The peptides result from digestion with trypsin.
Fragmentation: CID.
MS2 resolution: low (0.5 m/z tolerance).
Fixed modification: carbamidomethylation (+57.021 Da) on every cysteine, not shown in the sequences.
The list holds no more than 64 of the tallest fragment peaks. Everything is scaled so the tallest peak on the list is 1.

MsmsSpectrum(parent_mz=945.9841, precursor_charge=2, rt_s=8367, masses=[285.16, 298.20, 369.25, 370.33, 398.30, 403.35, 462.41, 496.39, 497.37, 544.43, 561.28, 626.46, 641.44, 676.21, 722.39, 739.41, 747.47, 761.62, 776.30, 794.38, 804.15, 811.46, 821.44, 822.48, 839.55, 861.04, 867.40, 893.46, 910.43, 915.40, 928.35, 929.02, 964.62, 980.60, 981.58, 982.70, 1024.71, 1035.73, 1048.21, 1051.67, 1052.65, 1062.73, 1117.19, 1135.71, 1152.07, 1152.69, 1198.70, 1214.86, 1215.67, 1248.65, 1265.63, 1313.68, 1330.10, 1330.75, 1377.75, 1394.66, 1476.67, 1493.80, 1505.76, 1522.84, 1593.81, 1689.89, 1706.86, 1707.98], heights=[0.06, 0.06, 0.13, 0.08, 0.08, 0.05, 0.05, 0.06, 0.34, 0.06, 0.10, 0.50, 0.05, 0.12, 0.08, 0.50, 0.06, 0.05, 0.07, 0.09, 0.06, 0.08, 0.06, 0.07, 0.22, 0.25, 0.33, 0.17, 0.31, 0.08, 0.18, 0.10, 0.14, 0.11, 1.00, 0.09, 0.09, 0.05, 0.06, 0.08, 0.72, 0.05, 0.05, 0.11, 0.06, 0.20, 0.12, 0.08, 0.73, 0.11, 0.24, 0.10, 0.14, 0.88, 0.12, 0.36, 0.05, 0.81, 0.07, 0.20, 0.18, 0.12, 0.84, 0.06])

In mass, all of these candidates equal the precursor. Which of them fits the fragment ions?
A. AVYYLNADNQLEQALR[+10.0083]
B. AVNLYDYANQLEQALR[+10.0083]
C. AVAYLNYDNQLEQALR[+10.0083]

Select B (AVNLYDYANQLEQALR[+10.0083]).

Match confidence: almost certain, 99%
Fragment assignments:
981.58,y8
1330.75,y11
1706.86,b15
1493.80,y12
1215.67,y10
1052.65,y9
739.41,y6
626.46,y5
1394.66,b12
497.37,y4
867.40,y7
910.43,b8
861.04,y14 2+
1265.63,b11
839.55,b7
1522.84,b13
1152.69,b10
1593.81,b14
893.46,b8-NH3
964.62,y8-NH3
369.25,y3
676.21,b6
1377.75,b12-NH3
1689.89,b15-NH3
1198.70,y10-NH3
1248.65,b11-NH3
1313.68,y11-NH3
561.28,b5
982.70,y8 iso1
1024.71,b9
398.30,b4
722.39,y6-NH3
811.46,a7
822.48,b7-NH3
1505.76,b13-NH3
285.16,b3
1707.98,b15 iso1
747.47,y12 2+
298.20,y2
821.44,b7-H2O
544.43,b5-NH3
804.15,y13 2+
1035.73,y9-NH3
1476.67,y12-NH3